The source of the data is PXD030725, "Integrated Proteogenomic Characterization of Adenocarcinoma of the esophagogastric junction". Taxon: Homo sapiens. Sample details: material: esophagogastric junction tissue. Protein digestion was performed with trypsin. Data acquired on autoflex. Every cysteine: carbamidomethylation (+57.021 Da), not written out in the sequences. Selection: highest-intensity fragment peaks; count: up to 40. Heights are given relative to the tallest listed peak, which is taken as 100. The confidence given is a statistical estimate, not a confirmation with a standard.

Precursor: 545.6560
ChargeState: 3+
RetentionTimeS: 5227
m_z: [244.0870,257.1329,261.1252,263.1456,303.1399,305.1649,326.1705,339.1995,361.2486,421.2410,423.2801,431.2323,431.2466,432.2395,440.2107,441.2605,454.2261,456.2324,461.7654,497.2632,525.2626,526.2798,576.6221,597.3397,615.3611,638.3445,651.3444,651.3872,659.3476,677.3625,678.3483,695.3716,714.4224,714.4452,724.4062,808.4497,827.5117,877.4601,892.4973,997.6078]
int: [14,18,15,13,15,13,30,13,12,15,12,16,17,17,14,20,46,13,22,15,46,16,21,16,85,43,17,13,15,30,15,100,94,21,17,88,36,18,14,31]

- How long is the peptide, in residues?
  A total of 15 residues.

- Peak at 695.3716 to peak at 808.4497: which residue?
  Spacing 113.0781 -> leucine or isoleucine (L/I), residue mass 113.0841.

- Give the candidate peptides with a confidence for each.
  PLDQAIGLLVAIFHK
Match confidence: secure, 99%
Lower-ranked matches: none

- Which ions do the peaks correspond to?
  431.2466 y_3; 615.3611 y_5; 714.4224 y_6; 827.5117 y_7; 997.6078 y_9; 326.1705 b_3; 454.2261 b_4; 525.2626 b_5; 638.3445 b_6; 695.3716 b_7; 808.4497 b_8; 677.3625 b_7-H2O; 678.3483 b_7-NH3